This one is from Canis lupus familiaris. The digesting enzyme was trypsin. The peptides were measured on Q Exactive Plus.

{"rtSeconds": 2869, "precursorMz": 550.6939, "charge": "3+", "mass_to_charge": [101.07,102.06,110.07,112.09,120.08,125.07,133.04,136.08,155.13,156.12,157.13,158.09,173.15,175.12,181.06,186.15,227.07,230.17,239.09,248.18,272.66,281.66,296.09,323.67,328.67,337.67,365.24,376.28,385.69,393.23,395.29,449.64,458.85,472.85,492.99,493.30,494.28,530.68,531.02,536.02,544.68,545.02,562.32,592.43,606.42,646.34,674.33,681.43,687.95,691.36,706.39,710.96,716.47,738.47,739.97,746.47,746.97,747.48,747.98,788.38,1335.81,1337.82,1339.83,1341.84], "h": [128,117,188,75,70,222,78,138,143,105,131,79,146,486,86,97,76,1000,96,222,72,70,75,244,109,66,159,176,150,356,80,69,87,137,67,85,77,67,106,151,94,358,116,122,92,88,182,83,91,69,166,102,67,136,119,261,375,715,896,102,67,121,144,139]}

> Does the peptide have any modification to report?
Yes. Modification entry: a TMT 6/10/11-plex tag on the N-terminus, a TMT 6/10/11-plex tag on K1 and a TMT 6/10/11-plex tag on K2.

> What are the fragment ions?
y1 = 175.12; y6 = 706.39; b2++ = 472.85; b5++ = 606.42; b6++ = 687.95; b7++ = 738.47; y1-NH3 = 158.09; prec-H2O+++ = 544.68; prec-NH3+++ = 545.02; imm R-NH3 = 112.09; imm Y = 136.08; cleaved tag = 230.17

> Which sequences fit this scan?
(tmt)-K(tmt)K(tmt)PGIYTR (confidence 0.95)